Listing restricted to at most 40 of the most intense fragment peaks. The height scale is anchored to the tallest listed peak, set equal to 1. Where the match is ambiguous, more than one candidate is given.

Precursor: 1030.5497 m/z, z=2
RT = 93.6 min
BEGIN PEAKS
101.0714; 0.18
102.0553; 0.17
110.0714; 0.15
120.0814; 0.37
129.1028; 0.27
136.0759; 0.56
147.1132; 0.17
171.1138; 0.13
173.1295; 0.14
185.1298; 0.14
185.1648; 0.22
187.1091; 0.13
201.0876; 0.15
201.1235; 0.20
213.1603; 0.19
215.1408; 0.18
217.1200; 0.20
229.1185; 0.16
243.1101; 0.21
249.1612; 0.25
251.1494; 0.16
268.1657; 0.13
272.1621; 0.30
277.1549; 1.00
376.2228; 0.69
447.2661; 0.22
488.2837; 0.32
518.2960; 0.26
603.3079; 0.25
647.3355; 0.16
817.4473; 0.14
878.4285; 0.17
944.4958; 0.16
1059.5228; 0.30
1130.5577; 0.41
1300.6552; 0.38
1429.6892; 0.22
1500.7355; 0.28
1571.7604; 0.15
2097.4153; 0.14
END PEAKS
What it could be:
* LYVIAAEGIADEIVDGGNLK [very strong]
Calculated monoisotopic mass: 2059.0837 Da; Matched intensity: 57%; Bonds covered: 13 of 19; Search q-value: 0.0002; Precursor neutral mass: 2059.085 Da; Residues whose order the peaks leave open: L1-Y2, E12-V14, G16-L19
Peak labels:
BEGIN PEAKS
101.0714; 0.18 [unassigned]
102.0553; 0.17 [immonium E]
110.0714; 0.15 [unassigned]
120.0814; 0.37 [unassigned]
129.1028; 0.27 [y1-H2O]
136.0759; 0.56 [immonium Y]
147.1132; 0.17 [y1]
171.1138; 0.13 [unassigned]
173.1295; 0.14 [unassigned]
185.1298; 0.14 [unassigned]
185.1648; 0.22 [unassigned]
187.1091; 0.13 [unassigned]
201.0876; 0.15 [unassigned]
201.1235; 0.20 [unassigned]
213.1603; 0.19 [unassigned]
215.1408; 0.18 [unassigned]
217.1200; 0.20 [unassigned]
229.1185; 0.16 [unassigned]
243.1101; 0.21 [unassigned]
249.1612; 0.25 [a2]
251.1494; 0.16 [unassigned]
268.1657; 0.13 [unassigned]
272.1621; 0.30 [unassigned]
277.1549; 1.00 [b2]
376.2228; 0.69 [b3]
447.2661; 0.22 [unassigned]
488.2837; 0.32 [y5]
518.2960; 0.26 [unassigned]
603.3079; 0.25 [y6]
647.3355; 0.16 [unassigned]
817.4473; 0.14 [b8]
878.4285; 0.17 [unassigned]
944.4958; 0.16 [y9]
1059.5228; 0.30 [y10]
1130.5577; 0.41 [y11]
1300.6552; 0.38 [y13]
1429.6892; 0.22 [y14]
1500.7355; 0.28 [y15]
1571.7604; 0.15 [y16]
2097.4153; 0.14 [unassigned]
END PEAKS

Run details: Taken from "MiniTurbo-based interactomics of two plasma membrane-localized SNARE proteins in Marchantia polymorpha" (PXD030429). The sample was taken from Marchantia polymorpha. The peptides result from digestion with trypsin. The peptide ions were fragmented by HCD; the mass spectrometer was Q Exactive.